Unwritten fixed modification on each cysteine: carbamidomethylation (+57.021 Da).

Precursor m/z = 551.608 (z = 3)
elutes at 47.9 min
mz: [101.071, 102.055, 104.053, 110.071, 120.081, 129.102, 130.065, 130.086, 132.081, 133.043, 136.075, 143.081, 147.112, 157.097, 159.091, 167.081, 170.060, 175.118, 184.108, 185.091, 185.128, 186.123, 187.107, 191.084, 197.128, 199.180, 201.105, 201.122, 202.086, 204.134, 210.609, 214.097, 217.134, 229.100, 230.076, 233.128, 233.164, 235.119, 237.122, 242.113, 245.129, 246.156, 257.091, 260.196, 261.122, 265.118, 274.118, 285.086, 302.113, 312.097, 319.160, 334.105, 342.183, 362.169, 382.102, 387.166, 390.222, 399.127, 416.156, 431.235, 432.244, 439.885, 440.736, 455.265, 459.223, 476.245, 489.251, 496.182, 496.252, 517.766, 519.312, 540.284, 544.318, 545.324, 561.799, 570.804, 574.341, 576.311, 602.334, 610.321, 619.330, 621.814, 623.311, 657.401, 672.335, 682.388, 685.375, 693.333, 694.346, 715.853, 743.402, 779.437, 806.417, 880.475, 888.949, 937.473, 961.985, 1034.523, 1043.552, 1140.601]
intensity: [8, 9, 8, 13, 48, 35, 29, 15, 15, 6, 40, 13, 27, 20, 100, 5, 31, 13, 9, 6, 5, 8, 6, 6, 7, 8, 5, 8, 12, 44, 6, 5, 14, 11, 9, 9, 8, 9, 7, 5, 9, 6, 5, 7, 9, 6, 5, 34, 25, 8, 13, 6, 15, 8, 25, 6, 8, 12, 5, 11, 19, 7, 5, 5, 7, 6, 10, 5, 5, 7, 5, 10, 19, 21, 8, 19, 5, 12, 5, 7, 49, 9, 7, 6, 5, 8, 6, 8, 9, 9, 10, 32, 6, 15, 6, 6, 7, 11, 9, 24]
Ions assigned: {"Imm-H": 110.071, "y1-H2O": 129.102, "y1-NH3": 130.086, "Imm-Y": 136.075, "y1": 147.112, "Imm-W": 159.091, "y2-H2O": 186.123, "y2-NH3": 187.107, "y2": 204.134, "int(DN)": 230.076, "int(PY-CO)": 233.128, "int(PH)": 235.119, "int(YT-CO)": 237.122, "int(PY)": 261.122, "int(YT)": 265.118, "a2": 274.118, "b2": 302.113, "y3": 319.160, "int(PYT)": 362.169, "y7^2": 390.222, "b3-NH3": 399.127, "b3": 416.156, "y4": 432.244, "int(PPYT)": 459.223, "b4-NH3": 496.182, "y5": 545.324, "y10-H2O^2": 561.799, "y10^2": 570.804, "int(PHIID)": 576.311, "y11-H2O^2": 610.321, "y11^2": 619.330, "y6": 682.388, "int(PPYTPH)": 693.333, "y7": 779.437, "y9": 1043.552, "y10": 1140.601}
Possible sequences: {"WDNPPYTPHIIDGK": "confident"}
Modifications: none; Molecular formula: C77H109N19O22; Backbone bonds with an ion: 11 of 13; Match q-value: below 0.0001; From protein: Lysosomal alpha-glucosidase-like (LOC116308764, A0A6P8J4W8); Precursor neutral mass: 1651.802 Da; Residues whose order the peaks leave open: W1-D2, Y6-T7
Apparently also in the isolation window: SMDLEECQIIQQR [z=3] - y1 175.118, b3 334.105, y3 431.235, y4 544.318, y5 657.401

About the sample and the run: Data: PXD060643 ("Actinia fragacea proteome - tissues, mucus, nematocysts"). Taxonomy: Actinia fragacea. Sample conditions: material: nematocysts; extract: SDT buffer protein extract, trypsin digest. Enzyme: trypsin. Run on Q Exactive HF.